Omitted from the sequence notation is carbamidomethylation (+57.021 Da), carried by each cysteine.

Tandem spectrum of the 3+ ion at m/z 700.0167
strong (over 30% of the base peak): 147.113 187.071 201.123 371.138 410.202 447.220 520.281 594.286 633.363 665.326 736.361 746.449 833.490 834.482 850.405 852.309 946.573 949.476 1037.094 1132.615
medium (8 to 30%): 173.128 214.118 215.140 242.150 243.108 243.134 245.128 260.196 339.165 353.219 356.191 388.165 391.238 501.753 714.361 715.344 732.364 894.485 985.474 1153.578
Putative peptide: QNLAASFVNGFVNAAFGQDK - 0.99
Formula: C94H140N26O29
Mass error: +0.2 ppm
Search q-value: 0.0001
Observed mass: 2097.028 Da
Order not shown by the fragments: Q1-N2, A4-F7, V8-N9, G10-F11, G17-D19
Fragment annotation:
147.11 y1
214.12 internal VN
243.11 b2
339.17 b3-NH3
356.19 b3
410.20 b4-NH3
447.22 y4
594.29 y5
665.33 y6
714.36 b7-H2O
715.34 b7-NH3
732.36 b7
736.36 y7
850.41 y8
949.48 y9
1153.58 y11

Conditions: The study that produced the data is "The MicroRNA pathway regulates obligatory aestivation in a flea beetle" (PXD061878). The specimen is from Psylliodes chrysocephalus. Sample details: material: whole body, adult females (pool of 4). Protein digestion was performed with trypsin. The mass spectrometer used was Q Exactive, with HCD as the fragmentation method.